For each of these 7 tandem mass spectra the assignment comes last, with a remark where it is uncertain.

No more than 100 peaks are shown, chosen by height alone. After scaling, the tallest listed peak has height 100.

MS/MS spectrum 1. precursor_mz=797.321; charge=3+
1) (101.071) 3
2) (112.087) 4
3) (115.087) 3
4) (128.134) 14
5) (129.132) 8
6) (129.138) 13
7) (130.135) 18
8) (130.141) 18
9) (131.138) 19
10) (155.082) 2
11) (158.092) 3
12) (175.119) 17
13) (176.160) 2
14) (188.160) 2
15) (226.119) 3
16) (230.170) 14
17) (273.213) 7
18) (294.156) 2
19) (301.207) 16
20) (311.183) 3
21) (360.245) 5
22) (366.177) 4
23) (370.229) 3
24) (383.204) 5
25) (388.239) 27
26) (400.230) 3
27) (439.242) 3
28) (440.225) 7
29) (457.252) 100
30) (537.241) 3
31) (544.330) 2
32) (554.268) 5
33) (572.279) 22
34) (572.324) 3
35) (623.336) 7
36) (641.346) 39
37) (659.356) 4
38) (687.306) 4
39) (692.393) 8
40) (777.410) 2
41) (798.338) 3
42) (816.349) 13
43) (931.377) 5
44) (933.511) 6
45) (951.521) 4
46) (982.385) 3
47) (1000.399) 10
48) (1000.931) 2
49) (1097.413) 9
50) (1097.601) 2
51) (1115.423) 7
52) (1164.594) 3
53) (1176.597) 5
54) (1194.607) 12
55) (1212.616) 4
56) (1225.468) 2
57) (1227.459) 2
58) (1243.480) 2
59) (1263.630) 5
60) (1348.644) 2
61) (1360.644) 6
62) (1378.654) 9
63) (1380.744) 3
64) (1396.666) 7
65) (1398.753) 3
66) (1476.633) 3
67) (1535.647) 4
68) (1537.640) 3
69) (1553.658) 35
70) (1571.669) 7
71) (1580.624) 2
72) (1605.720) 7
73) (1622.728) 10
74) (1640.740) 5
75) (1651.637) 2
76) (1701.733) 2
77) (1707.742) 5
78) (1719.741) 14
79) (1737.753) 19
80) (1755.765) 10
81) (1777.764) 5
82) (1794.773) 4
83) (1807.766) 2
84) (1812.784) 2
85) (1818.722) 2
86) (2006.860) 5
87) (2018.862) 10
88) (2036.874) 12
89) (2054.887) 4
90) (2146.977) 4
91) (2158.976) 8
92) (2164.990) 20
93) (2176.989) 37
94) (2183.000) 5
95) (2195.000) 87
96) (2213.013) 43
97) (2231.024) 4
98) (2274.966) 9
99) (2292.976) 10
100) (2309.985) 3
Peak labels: 175.119 [y1]; 400.230 [y3]; 457.252 [y4]; 572.279 [y5]; 687.306 [y6]; 816.349 [y7]; 931.377 [y8]; 1651.637 [y14]; 301.207 [b1]; 388.239 [b2]; 572.324 [b4]; 158.092 [y1-NH3]; 383.204 [y3-NH3]; 439.242 [y4-H2O]; 440.225 [y4-NH3]; 554.268 [y5-H2O]; 1000.399 [y9-H3PO4]; 1115.423 [y10-H3PO4]; 1243.480 [y11-H3PO4]; 1553.658 [y14-H3PO4]; 370.229 [b2-H2O]; 641.346 [b5-H3PO4]; 951.521 [b8-H3PO4]; 1194.607 [b10-H3PO4]; 1476.633 [b12-H3PO4]; 273.213 [a1]; 360.245 [a2]; 544.330 [a4]; 155.082 [internal-PG]; 226.119 [internal-PQ]; 311.183 [internal-PGR]; 101.071 [immonium Q]; 112.087 [immonium R-NH3]; 230.170 [intact tag]; 128.134 [reporter]; 129.132 [reporter]; 129.138 [reporter]; 130.135 [reporter]; 130.141 [reporter]; 131.138 [reporter]
Proposed sequence: (tmt)-ASPSS(ph)PGRQDS(ph)DEDDGPQR
Reliability: secure, 98%

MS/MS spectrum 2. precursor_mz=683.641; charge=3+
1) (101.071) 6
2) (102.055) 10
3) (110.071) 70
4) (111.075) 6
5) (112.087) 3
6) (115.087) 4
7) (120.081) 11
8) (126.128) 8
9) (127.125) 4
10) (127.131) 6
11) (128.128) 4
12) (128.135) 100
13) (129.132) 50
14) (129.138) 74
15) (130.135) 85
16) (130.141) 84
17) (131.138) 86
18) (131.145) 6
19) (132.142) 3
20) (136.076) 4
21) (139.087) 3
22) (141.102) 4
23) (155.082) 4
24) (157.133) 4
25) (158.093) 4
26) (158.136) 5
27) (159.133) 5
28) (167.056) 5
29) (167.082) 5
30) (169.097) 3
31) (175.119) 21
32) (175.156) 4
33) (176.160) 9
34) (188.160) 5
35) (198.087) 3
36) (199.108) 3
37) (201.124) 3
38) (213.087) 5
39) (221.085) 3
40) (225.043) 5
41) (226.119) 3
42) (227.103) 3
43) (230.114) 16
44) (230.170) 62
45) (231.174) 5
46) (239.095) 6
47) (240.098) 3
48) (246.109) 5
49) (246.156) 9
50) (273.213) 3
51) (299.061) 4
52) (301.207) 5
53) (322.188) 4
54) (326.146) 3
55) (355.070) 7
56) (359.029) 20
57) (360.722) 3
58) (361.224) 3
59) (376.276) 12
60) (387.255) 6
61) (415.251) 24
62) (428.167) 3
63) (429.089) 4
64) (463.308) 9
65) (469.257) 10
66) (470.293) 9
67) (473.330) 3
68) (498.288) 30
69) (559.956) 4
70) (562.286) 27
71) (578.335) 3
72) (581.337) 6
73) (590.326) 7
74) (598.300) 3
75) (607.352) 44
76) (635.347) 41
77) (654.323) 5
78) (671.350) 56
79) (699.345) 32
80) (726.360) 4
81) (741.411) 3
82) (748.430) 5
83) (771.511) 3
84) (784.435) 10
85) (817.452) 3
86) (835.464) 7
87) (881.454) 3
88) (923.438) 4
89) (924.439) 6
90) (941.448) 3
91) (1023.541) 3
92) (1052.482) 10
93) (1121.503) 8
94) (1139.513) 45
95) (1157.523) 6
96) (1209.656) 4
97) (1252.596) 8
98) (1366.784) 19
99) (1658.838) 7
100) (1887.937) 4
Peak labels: 175.119 [y1]; 322.188 [y2]; 469.257 [y3]; 598.300 [y4]; 726.360 [y5]; 301.207 [b1]; 415.251 [b2]; 562.286 [b3]; 699.345 [b4]; 158.093 [y1-NH3]; 923.438 [y7-H3PO4]; 1052.482 [y8-H3PO4]; 1139.513 [y9-H3PO4]; 1252.596 [y10-H3PO4]; 498.288 [b3-CH4SO]; 635.347 [b4-CH4SO]; 748.430 [b5-CH4SO]; 835.464 [b6-CH4SO]; 881.454 [b6-H2O]; 273.213 [a1]; 387.255 [a2]; 671.350 [a4]; 101.071 [immonium Q]; 102.055 [immonium E]; 110.071 [immonium H]; 112.087 [immonium R-NH3]; 120.081 [immonium F]; 230.170 [intact tag]; 126.128 [reporter]; 127.125 [reporter]; 127.131 [reporter]; 128.128 [reporter]; 128.135 [reporter]; 129.132 [reporter]; 129.138 [reporter]; 130.135 [reporter]; 130.141 [reporter]; 131.138 [reporter]; 131.145 [reporter]; 111.075 [immonium H isotope]; 132.142 [reporter isotope]; 231.174 [intact tag isotope]
Proposed sequence: (tmt)-ANM(ox)HISES(ph)QQEFFR
Reliability: favoured, 65%
Next best: (tmt)-ANM(ox)HIS(ph)ESQQEFFR, outside chance, 35%
The doubt is over which residue is modified.

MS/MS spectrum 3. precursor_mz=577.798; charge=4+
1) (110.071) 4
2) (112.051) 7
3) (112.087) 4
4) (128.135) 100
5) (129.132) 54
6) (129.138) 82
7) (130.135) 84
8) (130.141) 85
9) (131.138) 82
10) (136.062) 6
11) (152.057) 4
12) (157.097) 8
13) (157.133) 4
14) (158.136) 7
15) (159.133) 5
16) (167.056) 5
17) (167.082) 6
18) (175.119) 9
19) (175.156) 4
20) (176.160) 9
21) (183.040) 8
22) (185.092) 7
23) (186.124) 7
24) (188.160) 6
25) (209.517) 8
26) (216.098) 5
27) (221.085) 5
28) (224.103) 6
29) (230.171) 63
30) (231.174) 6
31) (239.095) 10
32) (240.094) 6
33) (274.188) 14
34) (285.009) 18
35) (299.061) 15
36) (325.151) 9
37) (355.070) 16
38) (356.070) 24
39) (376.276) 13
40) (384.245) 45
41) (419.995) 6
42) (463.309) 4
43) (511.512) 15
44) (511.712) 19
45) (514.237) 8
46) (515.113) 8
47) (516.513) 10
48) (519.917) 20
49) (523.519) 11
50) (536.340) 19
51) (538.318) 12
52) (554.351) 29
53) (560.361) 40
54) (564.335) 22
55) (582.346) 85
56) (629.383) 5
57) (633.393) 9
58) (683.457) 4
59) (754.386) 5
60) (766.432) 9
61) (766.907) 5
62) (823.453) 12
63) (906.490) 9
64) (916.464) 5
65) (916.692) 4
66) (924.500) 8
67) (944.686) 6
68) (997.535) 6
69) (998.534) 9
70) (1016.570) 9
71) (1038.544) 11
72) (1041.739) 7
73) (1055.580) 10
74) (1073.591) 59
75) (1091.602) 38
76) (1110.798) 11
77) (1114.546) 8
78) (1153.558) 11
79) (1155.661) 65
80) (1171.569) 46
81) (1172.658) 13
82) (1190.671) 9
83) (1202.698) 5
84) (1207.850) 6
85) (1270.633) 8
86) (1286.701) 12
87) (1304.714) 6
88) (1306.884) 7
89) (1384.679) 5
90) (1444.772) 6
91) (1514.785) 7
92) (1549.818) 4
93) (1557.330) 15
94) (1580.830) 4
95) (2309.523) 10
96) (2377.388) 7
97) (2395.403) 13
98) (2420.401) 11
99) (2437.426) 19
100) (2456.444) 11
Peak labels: 376.276 [y1]; 463.309 [y2]; 560.361 [y3]; 1114.546 [y8]; 1171.569 [y9]; 1270.633 [y10]; 1384.679 [y11]; 384.245 [b2]; 582.346 [b4]; 766.432 [b6]; 823.453 [b7]; 924.500 [b8]; 1038.544 [b9]; 629.383 [y4-H3PO4]; 1016.570 [y8-H3PO4]; 1073.591 [y9-H3PO4]; 1153.558 [y9-H2O]; 1172.658 [y10-H3PO4]; 1286.701 [y11-H3PO4]; 1444.772 [y13-H3PO4]; 564.335 [b4-H2O]; 906.490 [b8-H2O]; 554.351 [a4]; 112.087 [immonium R-NH3]; 230.171 [intact tag]; 128.135 [reporter]; 129.132 [reporter]; 129.138 [reporter]; 130.135 [reporter]; 130.141 [reporter]; 131.138 [reporter]; 231.174 [intact tag isotope]
Proposed sequence: (tmt)-PGPTPSGTNVGSSGRS(ph)PSK(tmt)
Reliability: probable, 95%

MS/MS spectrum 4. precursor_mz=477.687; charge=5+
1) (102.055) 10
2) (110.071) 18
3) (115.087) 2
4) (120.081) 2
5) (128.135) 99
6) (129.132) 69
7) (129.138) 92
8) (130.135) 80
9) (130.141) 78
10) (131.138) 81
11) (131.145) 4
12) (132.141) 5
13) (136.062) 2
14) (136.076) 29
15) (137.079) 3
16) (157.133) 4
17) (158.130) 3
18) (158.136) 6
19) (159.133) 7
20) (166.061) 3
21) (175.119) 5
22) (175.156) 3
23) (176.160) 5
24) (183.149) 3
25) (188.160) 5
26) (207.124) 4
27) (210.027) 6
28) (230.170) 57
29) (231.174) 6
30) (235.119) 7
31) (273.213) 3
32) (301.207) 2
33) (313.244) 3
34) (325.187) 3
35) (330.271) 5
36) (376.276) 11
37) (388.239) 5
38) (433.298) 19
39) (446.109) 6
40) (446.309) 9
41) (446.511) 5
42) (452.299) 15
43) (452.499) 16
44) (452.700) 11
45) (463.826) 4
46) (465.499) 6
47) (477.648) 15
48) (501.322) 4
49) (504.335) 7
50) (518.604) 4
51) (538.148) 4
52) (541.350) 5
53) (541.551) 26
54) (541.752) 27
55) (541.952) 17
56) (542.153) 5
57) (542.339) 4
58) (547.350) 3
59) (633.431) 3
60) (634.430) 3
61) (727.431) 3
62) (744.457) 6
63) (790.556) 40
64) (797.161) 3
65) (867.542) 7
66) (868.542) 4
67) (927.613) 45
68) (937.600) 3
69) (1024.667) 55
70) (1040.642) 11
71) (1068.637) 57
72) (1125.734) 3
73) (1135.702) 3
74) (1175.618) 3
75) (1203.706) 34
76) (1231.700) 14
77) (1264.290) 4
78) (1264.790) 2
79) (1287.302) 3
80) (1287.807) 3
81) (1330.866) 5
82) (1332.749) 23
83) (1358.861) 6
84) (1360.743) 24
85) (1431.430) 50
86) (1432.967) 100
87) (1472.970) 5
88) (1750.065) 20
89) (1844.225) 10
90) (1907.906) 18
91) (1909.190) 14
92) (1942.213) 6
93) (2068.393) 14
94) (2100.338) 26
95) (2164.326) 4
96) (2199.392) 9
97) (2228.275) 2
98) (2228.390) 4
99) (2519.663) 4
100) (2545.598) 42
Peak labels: 376.276 [y1]; 433.298 [y2]; 790.556 [y3]; 927.613 [y4]; 1024.667 [y5]; 301.207 [b1]; 388.239 [b2]; 501.322 [b3]; 744.457 [b5]; 1068.637 [b8]; 1231.700 [b9]; 1360.743 [b10]; 1135.702 [y6-H2O]; 727.431 [b5-NH3]; 273.213 [a1]; 1040.642 [a8]; 1203.706 [a9]; 1332.749 [a10]; 325.187 [internal-PLN]; 102.055 [immonium E]; 110.071 [immonium H]; 136.076 [immonium Y]; 230.170 [intact tag]; 128.135 [reporter]; 129.132 [reporter]; 129.138 [reporter]; 130.135 [reporter]; 130.141 [reporter]; 131.138 [reporter]; 131.145 [reporter]; 132.141 [reporter isotope]; 137.079 [immonium Y isotope]; 231.174 [intact tag isotope]
Proposed sequence: (tmt)-ASLSRPLNYEPHK(tmt)GK(tmt)
Reliability: secure, 99%

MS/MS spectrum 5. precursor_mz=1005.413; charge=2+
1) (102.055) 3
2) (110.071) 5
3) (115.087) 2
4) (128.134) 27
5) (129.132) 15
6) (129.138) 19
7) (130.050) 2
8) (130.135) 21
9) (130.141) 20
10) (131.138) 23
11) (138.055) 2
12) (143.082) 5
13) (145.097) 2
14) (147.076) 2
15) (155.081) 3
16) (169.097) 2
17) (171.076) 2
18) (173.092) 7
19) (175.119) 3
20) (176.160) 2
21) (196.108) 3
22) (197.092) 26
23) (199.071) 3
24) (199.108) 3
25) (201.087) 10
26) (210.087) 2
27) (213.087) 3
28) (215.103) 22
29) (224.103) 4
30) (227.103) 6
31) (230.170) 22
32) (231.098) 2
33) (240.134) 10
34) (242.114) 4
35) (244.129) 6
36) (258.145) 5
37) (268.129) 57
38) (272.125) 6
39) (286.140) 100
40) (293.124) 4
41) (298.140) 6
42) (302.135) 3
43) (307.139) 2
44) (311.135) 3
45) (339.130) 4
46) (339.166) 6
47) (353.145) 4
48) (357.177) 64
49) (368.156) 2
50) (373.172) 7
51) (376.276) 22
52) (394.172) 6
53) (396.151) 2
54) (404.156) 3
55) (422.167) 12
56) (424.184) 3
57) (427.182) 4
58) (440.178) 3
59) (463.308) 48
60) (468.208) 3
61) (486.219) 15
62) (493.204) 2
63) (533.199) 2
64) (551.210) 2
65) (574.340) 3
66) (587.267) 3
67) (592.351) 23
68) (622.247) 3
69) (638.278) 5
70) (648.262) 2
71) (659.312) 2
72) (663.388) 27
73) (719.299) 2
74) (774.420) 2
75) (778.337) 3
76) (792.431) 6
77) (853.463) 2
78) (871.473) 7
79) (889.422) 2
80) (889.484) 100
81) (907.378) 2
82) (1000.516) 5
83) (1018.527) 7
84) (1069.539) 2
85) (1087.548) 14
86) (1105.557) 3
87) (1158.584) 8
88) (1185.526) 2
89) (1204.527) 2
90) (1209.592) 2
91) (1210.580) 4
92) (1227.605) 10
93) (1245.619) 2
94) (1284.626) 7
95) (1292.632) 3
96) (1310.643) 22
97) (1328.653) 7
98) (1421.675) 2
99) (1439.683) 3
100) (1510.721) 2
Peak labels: 376.276 [y1]; 463.308 [y2]; 592.351 [y3]; 663.388 [y4]; 792.431 [y5]; 889.484 [y6]; 1018.527 [y7]; 1185.526 [y8]; 215.103 [b2]; 286.140 [b3]; 357.177 [b4]; 486.219 [b5]; 587.267 [b6]; 574.340 [y3-H2O]; 774.420 [y5-H2O]; 871.473 [y6-H2O]; 1000.516 [y7-H2O]; 1087.548 [y8-H3PO4]; 1158.584 [y9-H3PO4]; 778.337 [y12-H3PO4 2+]; 197.092 [b2-H2O]; 268.129 [b3-H2O]; 339.166 [b4-H2O]; 468.208 [b5-H2O]; 258.145 [a3]; 115.087 [internal-AA-CO]; 143.082 [internal-AA]; 145.097 [internal-TA-CO]; 155.081 [internal-TA-H2O]; 173.092 [internal-TA]; 199.108 [internal-EP-CO]; 201.087 [internal-AE]; 213.087 [internal-ET-H2O]; 227.103 [internal-EP]; 231.098 [internal-ET]; 244.129 [internal-TAA]; 272.125 [internal-AAE]; 298.140 [internal-PEA]; 302.135 [internal-AET]; 373.172 [internal-TAAE]; 427.182 [internal-EPEA]; 102.055 [immonium E]; 230.170 [intact tag]; 128.134 [reporter]; 129.132 [reporter]; 129.138 [reporter]; 130.135 [reporter]; 130.141 [reporter]; 131.138 [reporter]
Proposed sequence: (ac)-ATAAETS(ph)AS(ph)EPEAESK(tmt)
Reliability: favoured, 65%
Next best: (ac)-ATAAET(ph)SAS(ph)EPEAESK(tmt), outside chance, 30%
The doubt is over which residue is modified.

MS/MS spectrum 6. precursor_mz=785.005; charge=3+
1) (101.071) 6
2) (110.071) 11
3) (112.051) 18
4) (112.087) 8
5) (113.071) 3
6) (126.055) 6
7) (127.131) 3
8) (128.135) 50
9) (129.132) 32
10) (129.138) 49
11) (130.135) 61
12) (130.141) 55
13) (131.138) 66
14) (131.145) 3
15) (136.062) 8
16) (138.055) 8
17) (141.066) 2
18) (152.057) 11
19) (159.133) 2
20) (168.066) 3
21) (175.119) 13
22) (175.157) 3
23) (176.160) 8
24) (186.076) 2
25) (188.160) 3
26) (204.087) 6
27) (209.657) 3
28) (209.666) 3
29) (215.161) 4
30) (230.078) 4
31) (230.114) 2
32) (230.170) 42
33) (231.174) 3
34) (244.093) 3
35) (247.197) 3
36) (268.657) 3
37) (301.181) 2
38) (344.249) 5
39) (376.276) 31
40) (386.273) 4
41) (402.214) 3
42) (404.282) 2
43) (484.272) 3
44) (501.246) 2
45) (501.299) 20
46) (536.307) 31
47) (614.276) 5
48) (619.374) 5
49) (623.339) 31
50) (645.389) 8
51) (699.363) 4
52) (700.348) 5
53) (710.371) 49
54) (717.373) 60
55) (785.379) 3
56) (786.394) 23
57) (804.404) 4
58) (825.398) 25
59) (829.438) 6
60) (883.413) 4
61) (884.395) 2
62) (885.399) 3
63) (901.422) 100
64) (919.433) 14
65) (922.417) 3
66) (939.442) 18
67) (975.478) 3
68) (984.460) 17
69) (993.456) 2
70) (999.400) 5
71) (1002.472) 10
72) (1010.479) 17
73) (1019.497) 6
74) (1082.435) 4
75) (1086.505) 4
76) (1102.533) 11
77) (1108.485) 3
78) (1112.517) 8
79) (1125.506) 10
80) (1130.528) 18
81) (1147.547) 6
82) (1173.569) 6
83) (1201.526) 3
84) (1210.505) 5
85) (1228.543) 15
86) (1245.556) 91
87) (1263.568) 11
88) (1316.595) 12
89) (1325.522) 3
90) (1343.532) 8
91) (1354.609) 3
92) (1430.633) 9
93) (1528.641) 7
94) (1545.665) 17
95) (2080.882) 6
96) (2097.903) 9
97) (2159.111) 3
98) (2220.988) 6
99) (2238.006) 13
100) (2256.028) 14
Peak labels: 376.276 [y1]; 536.307 [y2]; 268.657 [y2 2+]; 623.339 [y3]; 710.371 [y4]; 825.398 [y5]; 939.442 [y6]; 1010.479 [y7]; 1125.506 [y8]; 386.273 [b1]; 501.299 [b2]; 717.373 [b4]; 804.404 [b5]; 919.433 [b6]; 1343.532 [b9]; 922.417 [y6-NH3]; 993.456 [y7-NH3]; 1108.485 [y8-NH3]; 484.272 [b2-NH3]; 699.363 [b4-H2O]; 700.348 [b4-NH3]; 901.422 [b6-H2O]; 1002.472 [b7-H3PO4]; 1082.435 [b7-H2O]; 1130.528 [b8-H3PO4]; 1210.505 [b8-H2O]; 1245.556 [b9-H3PO4]; 1325.522 [b9-H2O]; 1316.595 [b10-H3PO4]; 1430.633 [b11-H3PO4]; 1545.665 [b12-H3PO4]; 230.078 [internal-ND]; 244.093 [internal-QD]; 101.071 [immonium Q]; 112.087 [immonium R-NH3]; 230.170 [intact tag]; 127.131 [reporter]; 128.135 [reporter]; 129.132 [reporter]; 129.138 [reporter]; 130.135 [reporter]; 130.141 [reporter]; 131.138 [reporter]; 131.145 [reporter]; 231.174 [intact tag isotope]
Proposed sequence: (tmt)-RDTDSDT(ph)QDANDSSC(cam)K(tmt)
Reliability: uncertain, 55%
Next best: (tmt)-RDTDS(ph)DTQDANDSSC(cam)K(tmt), uncertain, 40%
The doubt is over which residue is modified.

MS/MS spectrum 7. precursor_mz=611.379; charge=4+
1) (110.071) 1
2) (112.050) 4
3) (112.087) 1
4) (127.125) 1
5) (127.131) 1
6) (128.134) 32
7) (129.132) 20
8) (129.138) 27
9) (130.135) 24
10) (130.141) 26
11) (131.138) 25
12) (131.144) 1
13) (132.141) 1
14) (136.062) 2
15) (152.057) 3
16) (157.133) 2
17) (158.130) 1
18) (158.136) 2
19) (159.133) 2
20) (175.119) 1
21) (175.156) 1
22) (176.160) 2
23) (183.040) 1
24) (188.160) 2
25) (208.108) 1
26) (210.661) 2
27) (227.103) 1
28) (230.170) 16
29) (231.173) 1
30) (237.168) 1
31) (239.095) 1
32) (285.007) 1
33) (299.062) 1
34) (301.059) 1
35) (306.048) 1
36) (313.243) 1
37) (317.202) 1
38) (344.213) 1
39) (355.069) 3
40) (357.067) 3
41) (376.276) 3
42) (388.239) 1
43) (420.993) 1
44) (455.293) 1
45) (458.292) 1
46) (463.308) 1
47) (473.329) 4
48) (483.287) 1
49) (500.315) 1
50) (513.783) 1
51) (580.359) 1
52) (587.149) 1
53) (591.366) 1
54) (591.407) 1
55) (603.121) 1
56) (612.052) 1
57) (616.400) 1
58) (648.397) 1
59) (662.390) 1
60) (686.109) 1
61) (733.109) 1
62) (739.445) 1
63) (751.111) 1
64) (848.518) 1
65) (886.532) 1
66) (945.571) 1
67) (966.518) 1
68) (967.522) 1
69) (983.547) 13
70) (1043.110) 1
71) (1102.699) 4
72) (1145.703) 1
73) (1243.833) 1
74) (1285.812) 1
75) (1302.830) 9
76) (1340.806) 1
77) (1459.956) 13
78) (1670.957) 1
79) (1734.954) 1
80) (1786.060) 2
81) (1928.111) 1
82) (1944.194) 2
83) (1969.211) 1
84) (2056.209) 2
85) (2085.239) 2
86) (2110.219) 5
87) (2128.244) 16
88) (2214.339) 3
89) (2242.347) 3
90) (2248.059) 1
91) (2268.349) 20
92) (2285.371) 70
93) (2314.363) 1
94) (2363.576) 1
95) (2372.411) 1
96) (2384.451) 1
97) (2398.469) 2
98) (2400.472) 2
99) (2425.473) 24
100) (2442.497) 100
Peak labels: 376.276 [y1]; 463.308 [y2]; 591.366 [y3]; 1102.699 [y6]; 1459.956 [y7]; 648.397 [y12 3+]; 344.213 [b1]; 500.315 [b2]; 983.547 [b7]; 1340.806 [b8]; 483.287 [b2-NH3]; 966.518 [b7-NH3]; 662.390 [b8-NH3 2+]; 2442.497 [precursor]; 112.087 [immonium R-NH3]; 230.170 [intact tag]; 127.125 [reporter]; 127.131 [reporter]; 128.134 [reporter]; 129.132 [reporter]; 129.138 [reporter]; 130.135 [reporter]; 130.141 [reporter]; 131.138 [reporter]; 131.144 [reporter]; 132.141 [reporter isotope]; 231.173 [intact tag isotope]; 967.522 [b7-NH3 isotope]
Proposed sequence: (tmt)-NRPGTLDK(tmt)PGK(tmt)QSK(tmt)
Reliability: probable, 90%

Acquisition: Sample: Homo sapiens. The enzyme used for digestion was trypsin. For these measurements the instrument was Q Exactive HF-X. Charge deconvolution was applied to those fragments whose charge was readable.